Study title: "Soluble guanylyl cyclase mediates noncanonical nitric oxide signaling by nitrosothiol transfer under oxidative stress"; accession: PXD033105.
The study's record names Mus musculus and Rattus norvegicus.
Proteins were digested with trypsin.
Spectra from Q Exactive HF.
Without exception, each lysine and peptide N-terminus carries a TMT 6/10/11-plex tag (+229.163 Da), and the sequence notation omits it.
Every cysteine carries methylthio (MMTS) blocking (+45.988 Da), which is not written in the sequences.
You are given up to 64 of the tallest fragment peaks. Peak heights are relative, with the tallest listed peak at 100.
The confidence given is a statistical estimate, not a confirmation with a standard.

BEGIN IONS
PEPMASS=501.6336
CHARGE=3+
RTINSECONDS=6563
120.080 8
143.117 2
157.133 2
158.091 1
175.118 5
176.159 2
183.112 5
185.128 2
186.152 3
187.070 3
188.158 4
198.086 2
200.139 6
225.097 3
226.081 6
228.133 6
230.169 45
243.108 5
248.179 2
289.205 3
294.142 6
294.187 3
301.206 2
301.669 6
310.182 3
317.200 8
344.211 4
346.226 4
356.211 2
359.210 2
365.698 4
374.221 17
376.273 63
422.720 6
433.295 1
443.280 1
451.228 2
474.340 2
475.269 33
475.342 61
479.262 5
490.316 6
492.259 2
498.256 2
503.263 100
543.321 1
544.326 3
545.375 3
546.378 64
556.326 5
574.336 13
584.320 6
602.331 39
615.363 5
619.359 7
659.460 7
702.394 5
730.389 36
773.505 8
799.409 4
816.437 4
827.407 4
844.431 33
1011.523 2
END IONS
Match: SGEVQNLAVK - 0.99
Modifications: only the fixed ones
Precursor error: -5.3 ppm
Matched intensity: 82%
Bonds covered: 9 of 9
Fragment assignments:
int(LA-28): 157.133
int(LA): 185.128
int(GE): 187.070
int(VQ-28): 200.139
int(VQ): 228.133
intact tag: 230.169
int(QN): 243.108
a1: 289.205
b1: 317.200
a2: 346.226
b2-18: 356.211
b2: 374.221
y1: 376.273
a3: 475.269
y2: 475.342
b3: 503.263
y3: 546.378
a4: 574.336
b4-18: 584.320
b4: 602.331
y4: 659.460
a5: 702.394
b5: 730.389
y5: 773.505
a6: 816.437
b6-17: 827.407
b6: 844.431
b8-17: 1011.523